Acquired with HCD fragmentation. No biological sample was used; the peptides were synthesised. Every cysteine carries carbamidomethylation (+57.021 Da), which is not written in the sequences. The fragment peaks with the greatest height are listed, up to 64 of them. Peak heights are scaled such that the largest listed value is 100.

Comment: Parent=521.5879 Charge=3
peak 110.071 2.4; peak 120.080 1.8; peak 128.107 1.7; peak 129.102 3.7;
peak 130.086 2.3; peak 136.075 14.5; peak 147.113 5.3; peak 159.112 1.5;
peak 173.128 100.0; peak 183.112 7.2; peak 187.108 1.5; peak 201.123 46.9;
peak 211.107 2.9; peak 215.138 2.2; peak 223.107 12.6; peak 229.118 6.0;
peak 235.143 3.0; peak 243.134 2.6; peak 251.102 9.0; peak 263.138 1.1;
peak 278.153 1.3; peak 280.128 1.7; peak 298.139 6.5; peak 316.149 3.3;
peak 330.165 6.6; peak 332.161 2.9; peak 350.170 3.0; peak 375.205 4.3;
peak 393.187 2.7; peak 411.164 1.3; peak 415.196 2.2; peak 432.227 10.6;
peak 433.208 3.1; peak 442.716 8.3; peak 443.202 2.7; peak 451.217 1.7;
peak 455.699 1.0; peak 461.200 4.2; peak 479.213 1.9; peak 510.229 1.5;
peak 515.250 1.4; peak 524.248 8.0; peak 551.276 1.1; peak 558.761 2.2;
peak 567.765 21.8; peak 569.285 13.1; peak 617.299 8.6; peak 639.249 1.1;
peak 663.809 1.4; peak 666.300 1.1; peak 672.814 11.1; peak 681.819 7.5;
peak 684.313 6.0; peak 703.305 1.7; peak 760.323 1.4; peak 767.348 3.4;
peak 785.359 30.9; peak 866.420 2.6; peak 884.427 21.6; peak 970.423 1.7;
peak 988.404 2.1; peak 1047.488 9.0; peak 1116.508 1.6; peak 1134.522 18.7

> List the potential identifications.
SLEVSYVTDHGPMK
Confidence in the match: near certain

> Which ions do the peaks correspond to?
147.113 y1; 278.153 y2; 375.205 y3; 432.227 y4; 569.285 y5; 684.313 y6; 785.359 y7; 393.187 y7 2+; 884.427 y8; 442.716 y8 2+; 1047.488 y9; 524.248 y9 2+; 1134.522 y10; 567.765 y10 2+; 617.299 y11 2+; 681.819 y12 2+; 201.123 b2; 330.165 b3; 129.102 y1-H2O; 130.086 y1-NH3; 415.196 y4-NH3; 666.300 y6-H2O; 767.348 y7-H2O; 866.420 y8-H2O; 1116.508 y10-H2O; 558.761 y10-H2O 2+; 672.814 y12-H2O 2+; 183.112 b2-H2O; 173.128 a2; 159.112 VS-CO internal; 187.108 VS internal; 211.107 EV-H2O internal; 215.138 LE-CO internal; 223.107 SY-CO internal; 229.118 EV internal; 235.143 YV-CO internal; 243.134 LE internal; 251.102 SY internal; 263.138 YV internal; 298.139 EVS-H2O internal; 316.149 EVS internal; 332.161 VSY-H2O internal; 350.170 VSY internal; 411.164 TDHG internal; 451.217 SYVT internal; 479.213 EVSY internal; 110.071 immonium H; 136.075 immonium Y